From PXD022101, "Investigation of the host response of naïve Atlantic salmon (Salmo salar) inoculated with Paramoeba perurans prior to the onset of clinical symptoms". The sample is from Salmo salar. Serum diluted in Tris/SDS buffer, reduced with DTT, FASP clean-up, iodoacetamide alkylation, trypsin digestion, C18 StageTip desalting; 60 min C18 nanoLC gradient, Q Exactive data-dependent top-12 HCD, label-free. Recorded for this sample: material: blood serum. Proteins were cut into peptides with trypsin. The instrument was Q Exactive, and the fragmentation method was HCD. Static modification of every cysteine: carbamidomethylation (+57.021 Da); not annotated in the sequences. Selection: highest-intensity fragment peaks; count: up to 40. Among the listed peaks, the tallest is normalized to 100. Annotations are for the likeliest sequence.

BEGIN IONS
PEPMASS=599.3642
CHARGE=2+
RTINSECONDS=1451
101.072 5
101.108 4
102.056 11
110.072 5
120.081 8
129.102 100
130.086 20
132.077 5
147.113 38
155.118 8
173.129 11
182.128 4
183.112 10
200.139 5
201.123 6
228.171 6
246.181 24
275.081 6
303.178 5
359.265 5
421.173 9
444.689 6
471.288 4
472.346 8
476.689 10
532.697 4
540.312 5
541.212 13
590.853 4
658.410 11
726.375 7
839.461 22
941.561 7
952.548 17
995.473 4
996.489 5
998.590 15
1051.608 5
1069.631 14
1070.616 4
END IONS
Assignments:
147.11  y1 +K
246.18  y2 +V
359.27  y3 +I
472.35  y4 +L
658.41  y6 +GE
941.56  y9 +PSV
471.29  y9^2
998.59  y10 +G
1069.63  y11 +A
200.14  b2 +KA
540.31  b6
726.38  b8 +GE
839.46  b9 +L
952.55  b10 +I
1051.61  b11 +V
129.10  y1-H2O
130.09  y1-NH3
228.17  y2-H2O
182.13  b2-H2O
183.11  b2-NH3
101.11  a1
590.85  precursor-NH3^2
102.06  E immonium
Possible peptides:
1. KAGPSVGELIVK, probability 99%
Modified residues: none
Chemical formula: C54H96N14O16
Theoretical neutral mass: 1196.7129 Da
Matched intensity: 75%
Bond coverage: 8 of 11
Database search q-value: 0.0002
Observed mass: 1196.714 Da